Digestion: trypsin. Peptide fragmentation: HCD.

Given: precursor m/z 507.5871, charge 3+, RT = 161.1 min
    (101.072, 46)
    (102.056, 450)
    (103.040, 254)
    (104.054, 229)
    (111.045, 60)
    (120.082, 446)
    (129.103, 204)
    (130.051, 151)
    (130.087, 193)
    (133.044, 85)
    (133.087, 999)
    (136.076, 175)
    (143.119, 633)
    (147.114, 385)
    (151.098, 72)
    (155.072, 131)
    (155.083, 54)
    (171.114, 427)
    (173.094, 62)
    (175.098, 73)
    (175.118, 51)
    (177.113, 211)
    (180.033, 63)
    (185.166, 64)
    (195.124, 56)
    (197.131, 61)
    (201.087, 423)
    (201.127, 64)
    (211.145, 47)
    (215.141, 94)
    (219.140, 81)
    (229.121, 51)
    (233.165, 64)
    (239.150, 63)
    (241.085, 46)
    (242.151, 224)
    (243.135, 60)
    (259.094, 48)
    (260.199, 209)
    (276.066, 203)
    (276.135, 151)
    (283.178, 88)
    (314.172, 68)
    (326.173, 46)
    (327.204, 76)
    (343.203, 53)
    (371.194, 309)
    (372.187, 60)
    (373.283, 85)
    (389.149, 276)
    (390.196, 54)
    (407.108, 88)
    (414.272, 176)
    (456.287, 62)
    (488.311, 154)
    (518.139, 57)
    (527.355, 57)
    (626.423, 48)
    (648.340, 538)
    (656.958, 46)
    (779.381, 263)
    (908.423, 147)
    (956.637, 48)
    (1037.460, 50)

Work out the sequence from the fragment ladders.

Neutral mass 1519.739 Da (precursor m/z 507.5871, 3+).

y ladder (C-terminus first), start = water + proton (19.018):
y1 147.114: +128.096 = K
y2 260.199: +113.085 = L/I
y3 373.283: +113.084 = L/I
y4 488.311: +115.028 = a mass that would fit D
y5 648.340: +160.029 = C(+57.02)
y6 779.381: +131.041 = M
y7 908.423: +129.042 = E
y8 1037.460: +129.037 = E
Last y ion to whole peptide (MH+): 483.29 = an unread stretch

b ladder from the N-terminus, baseline proton = 1.007:
b2 171.114: +170.107 = possibly A + V, or G + L/I (order not shown)
b3 242.151: +71.037 = A
b4 371.194: +129.043 = E

Given the precursor mass, the b ion at 371.194 and the y ion at 1037.460 break bonds that are 113.10 apart: L/I

These steps get as far as [170.107 Da]AELEEMC[+57.0215][115.028 Da]LLK, leaving the gaps open. I and L are not distinguished.

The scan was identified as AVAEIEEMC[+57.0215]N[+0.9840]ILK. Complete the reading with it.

AV weighs 170.106, for the gap of 170.107.
N[+0.9840] weighs 115.027, for the gap of 115.028.
The whole peptide comes to 1519.726 Da, against 1519.739 measured.

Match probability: 0.99
What each peak is: 143.119 [a2] | 648.340 [y5] | 102.056 [E immonium] | 171.114 [b2] | 147.114 [y1] | 371.194 [b4] | 389.149 [internal C[+57.0215]N[+0.9840]I] | 779.381 [y6] | 104.054 [M immonium] | 242.151 [b3] | 260.199 [y2] | 129.103 [y1-H2O] | 130.087 [y1-NH3] | 488.311 [y4] | 908.423 [y7] | 407.108 [internal MC[+57.0215]N[+0.9840]] | 133.044 [C(cam) immonium] | 373.283 [y3] | 314.172 [internal AEI] | 390.196 [y6++] | 1037.460 [y8]